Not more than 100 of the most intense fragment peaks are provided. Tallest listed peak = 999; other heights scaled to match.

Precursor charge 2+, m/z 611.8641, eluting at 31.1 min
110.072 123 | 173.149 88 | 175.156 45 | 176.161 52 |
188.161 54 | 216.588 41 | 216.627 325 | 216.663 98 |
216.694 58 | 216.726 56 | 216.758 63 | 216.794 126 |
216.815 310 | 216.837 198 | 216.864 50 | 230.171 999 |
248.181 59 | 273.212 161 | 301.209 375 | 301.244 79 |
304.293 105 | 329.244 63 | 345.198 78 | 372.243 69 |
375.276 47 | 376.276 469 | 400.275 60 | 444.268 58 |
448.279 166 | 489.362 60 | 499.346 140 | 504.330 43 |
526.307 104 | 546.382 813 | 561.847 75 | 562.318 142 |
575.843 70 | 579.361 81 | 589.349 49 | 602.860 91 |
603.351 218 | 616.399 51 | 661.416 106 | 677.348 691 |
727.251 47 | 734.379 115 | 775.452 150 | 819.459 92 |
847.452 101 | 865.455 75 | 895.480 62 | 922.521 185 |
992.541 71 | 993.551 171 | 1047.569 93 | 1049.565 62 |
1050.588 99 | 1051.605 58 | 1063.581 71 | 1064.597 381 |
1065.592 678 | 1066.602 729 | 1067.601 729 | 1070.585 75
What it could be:
1. [TMT6plex]-AFNDGLK[TMT6plex] 99%
Mods: a TMT 6/10/11-plex tag on the N-terminus and a TMT 6/10/11-plex tag on K7
Error: +1.1 ppm
Cleavages seen: 6 of 6
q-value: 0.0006
Measured neutral mass: 1221.714 Da
Peptide ends: one end was not made by the enzyme
Stretches of unproven order: none
Fragment ions: whole tag at 230.17; a1 at 273.21; b1 at 301.21; y1 at 376.28; b2 at 448.28; y2 at 489.36; y3 at 546.38; b3 at 562.32; precursor-H2O^2+ at 602.86; precursor-NH3^2+ at 603.35; y4 at 661.42; b4 at 677.35; b5 at 734.38; y5 at 775.45; a6 at 819.46; b6 at 847.45; y6 at 922.52

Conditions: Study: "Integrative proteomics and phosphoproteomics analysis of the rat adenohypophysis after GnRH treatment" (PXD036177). Organism(s): Rattus norvegicus. Sample conditions: material: adenohypophysis; multiplexed conditions: negative control and GnRH (gonadorelin) treated. The proteins had been digested by trypsin. The fragmentation method was HCD, and the measurements were made on Q Exactive HF.